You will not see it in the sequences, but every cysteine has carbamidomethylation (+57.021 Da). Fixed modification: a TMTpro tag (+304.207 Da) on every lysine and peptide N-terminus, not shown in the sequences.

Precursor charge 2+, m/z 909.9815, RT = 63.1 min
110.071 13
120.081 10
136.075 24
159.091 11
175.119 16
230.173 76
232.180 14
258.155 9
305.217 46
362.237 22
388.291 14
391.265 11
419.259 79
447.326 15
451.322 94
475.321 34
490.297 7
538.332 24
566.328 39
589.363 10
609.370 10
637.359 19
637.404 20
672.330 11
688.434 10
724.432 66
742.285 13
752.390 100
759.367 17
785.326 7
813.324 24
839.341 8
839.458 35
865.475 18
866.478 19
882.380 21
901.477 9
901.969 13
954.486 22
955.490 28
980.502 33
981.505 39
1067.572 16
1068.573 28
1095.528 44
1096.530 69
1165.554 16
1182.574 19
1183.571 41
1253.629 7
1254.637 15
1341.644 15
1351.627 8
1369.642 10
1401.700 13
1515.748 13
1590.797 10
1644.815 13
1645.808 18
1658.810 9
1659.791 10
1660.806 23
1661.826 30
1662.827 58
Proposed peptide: NFADIDDSWK
Match probability: 99%
PTMs: only the fixed ones
Chemical formula: C70[13C]14H125N15[15N]4O25
Protein: Alpha-galactosidase A (GLA, P06280)
Organism: Homo sapiens
Precursor neutral mass: 1817.948 Da
Residues the ladder does not order: none
Peak identities: 451.32 is y(1); 637.40 is y(2); 724.43 is y(3); 839.46 is y(4); 954.49 is y(5); 1067.57 is y(6); 1253.63 is y(8); 419.26 is b(1); 566.33 is b(2); 637.36 is b(3); 752.39 is b(4); 865.48 is b(5); 980.50 is b(6); 1095.53 is b(7); 1182.57 is b(8); 1351.63 is b(9)-17; 391.27 is a(1); 538.33 is a(2); 609.37 is a(3); 901.48 is precursor-17(2+); 120.08 is imm F; 159.09 is imm W; 305.22 is cleaved tag; 866.48 is b(5) M+1; 981.51 is b(6) M+1

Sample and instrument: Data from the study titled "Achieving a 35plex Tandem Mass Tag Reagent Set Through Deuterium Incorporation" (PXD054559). The specimen is from Homo sapiens. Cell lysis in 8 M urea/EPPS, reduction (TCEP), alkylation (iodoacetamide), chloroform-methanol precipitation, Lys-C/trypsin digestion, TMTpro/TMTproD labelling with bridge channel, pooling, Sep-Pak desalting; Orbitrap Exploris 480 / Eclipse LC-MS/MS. Proteolysis was carried out with trypsin. MS2 fragmentation method: HCD.